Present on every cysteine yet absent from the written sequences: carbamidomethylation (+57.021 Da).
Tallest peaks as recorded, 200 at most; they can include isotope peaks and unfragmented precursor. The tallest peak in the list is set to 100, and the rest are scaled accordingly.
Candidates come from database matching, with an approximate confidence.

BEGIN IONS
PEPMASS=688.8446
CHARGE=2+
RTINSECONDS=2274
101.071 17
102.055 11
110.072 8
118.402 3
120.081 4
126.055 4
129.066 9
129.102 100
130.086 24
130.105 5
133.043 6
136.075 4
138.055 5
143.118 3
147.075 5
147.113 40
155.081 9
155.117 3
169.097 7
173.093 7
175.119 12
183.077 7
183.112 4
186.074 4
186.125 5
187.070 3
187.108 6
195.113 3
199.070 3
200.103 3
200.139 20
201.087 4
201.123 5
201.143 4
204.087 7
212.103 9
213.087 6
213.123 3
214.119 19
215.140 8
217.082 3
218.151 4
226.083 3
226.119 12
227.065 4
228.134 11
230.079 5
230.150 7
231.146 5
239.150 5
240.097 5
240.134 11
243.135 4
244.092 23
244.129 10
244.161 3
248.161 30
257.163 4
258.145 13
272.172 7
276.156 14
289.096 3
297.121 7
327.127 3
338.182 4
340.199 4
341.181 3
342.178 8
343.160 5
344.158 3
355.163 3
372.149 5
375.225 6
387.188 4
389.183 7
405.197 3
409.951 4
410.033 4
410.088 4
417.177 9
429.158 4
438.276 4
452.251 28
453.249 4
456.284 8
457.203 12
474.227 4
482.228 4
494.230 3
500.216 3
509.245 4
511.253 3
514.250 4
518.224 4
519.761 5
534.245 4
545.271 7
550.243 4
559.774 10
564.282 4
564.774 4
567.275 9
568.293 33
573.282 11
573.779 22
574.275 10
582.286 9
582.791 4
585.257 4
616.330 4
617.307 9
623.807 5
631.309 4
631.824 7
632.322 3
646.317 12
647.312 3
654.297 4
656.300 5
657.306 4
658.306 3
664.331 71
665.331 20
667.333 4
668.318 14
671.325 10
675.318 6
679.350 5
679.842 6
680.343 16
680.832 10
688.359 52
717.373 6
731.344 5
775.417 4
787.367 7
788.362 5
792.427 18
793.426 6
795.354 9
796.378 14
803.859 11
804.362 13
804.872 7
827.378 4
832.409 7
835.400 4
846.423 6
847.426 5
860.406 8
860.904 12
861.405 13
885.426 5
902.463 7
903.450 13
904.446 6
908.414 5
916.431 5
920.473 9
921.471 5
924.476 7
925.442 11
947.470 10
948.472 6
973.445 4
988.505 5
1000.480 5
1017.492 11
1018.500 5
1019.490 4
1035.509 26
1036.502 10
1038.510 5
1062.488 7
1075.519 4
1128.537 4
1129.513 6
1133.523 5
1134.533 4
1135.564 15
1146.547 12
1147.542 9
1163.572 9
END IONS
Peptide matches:
1. GGVQDQKPDGFTK | 0.99
Modified residues: none
Mass error: +1.1 ppm
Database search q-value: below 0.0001
Precursor neutral mass: 1375.675 Da
Residues whose order the peaks leave open: G10-F11
Peak annotations:
ion	m/z
imm. Q	101.071
imm. F	120.081
y1-H2O	129.102
y1-NH3	130.086
y1-H2O+i	130.105
y1	147.113
a3	186.125
b3	214.119
y2-H2O	230.150
y2	248.161
int(KPD)	341.181
b4	342.178
int(VQD)	343.160
int(QDQ)	372.149
int(PDGF)	417.177
y4	452.251
b5	457.203
int(PDGFT)	518.224
y5	567.275
y10-H2O^2	573.282
y10-NH3^2	573.779
y10^2	582.286
y10^2+i	582.791
b6	585.257
y11^2	631.824
y11^2+i	632.322
y6-H2O	646.317
y6	664.331
y6+i	665.331
p-H2O^2	679.842
y7	792.427
y7+i	793.426
y8-NH3	903.450
y8-NH3+i	904.446
b9-NH3	908.414
b9	925.442
y9-H2O	1017.492
y9-H2O+i	1018.500
y9	1035.509
y10-NH3	1146.547
y10-NH3+i	1147.542
y10	1163.572
Likely co-fragmented peptide: LEPNKQAQMYR, 2+, precursor 689.35. Ions: y1 175.119, b2 243.135, y2 338.182, y5 668.318, y6 796.378, y7 924.476, y8 1038.510, y9 1135.564

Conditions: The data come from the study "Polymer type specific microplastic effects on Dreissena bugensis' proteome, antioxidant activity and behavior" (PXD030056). In terms of species, the sample is from Dreissena rostriformis bugensis. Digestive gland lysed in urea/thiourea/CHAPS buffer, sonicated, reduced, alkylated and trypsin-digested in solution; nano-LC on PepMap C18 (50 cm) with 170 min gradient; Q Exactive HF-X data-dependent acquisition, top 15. Conditions of this sample: material: digestive gland. Digestion was done with trypsin. The instrument in this experiment was Q Exactive HF-X.